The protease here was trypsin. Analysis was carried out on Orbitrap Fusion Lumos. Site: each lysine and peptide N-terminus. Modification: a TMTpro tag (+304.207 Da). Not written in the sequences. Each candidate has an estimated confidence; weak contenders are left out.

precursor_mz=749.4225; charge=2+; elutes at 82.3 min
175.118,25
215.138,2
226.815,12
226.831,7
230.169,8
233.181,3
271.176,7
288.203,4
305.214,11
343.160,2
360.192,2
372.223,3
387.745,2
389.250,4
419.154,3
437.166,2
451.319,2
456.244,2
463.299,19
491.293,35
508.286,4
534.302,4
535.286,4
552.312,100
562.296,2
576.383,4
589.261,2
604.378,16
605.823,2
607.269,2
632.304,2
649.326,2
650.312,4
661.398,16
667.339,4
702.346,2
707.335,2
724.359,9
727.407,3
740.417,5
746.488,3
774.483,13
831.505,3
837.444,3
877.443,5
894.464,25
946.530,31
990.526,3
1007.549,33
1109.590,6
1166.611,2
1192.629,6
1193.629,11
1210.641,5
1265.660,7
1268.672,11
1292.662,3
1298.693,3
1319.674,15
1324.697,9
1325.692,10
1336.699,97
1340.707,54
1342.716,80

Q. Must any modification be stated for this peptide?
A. No, nothing to report.

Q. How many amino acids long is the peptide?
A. Peptide length = 10 residues.

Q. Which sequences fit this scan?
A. WIGIGDYTIR
How sure: firm, 99%
Other candidates: none

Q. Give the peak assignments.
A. 175.118 is y1+ | 215.138 is int TI | 271.176 is y2-NH3+ | 288.203 is y2+ | 305.214 is intact tag | 343.160 is int GIGD | 372.223 is y3-NH3+ | 389.250 is y3+ | 437.166 is int GDYT | 463.299 is a1+ | 491.293 is b1+ | 534.302 is y4-H2O+ | 535.286 is y4-NH3+ | 552.312 is y4+ | 576.383 is a2+ | 604.378 is b2+ | 649.326 is y5-H2O+ | 650.312 is y5-NH3+ | 661.398 is b3+ | 667.339 is y5+ | 707.335 is y6-NH3+ | 724.359 is y6+ | 740.417 is p-H2O++ | 746.488 is a4+ | 774.483 is b4+ | 831.505 is b5+ | 837.444 is y7+ | 877.443 is y8-NH3+ | 894.464 is y8+ | 946.530 is b6+ | 990.526 is y9-NH3+ | 1007.549 is y9+ | 1109.590 is b7+ | 1192.629 is b8-H2O+ | 1210.641 is b8+

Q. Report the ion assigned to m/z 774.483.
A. The peak at m/z 774.483 comes from b4+, that is, the first 4 residues (WIGI), charge 1+.